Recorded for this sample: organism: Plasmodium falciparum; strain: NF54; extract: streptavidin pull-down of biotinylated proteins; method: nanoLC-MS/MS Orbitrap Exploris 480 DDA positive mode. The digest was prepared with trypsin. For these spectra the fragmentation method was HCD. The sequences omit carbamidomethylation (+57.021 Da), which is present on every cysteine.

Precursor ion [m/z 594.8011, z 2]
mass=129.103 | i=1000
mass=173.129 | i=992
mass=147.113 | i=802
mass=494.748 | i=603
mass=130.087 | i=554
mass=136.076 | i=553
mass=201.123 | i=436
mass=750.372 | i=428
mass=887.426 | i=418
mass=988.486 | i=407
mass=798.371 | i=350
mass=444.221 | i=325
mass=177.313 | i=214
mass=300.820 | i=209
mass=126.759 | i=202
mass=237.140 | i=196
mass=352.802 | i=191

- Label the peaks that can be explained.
  147.113	y1 +K
750.372	y6
887.426	y7 +H
444.221	y7++
988.486	y8 +T
494.748	y8++
201.123	b2 +SL
798.371	b7
129.103	y1-H2O
130.087	y1-NH3
173.129	a2

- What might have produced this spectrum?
  SLTHTEEMIK, 99%

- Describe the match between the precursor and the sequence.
  The deviation from the calculated m/z of 594.8001 is +1.7 ppm.

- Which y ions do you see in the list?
  y1, y6, y7 and y8.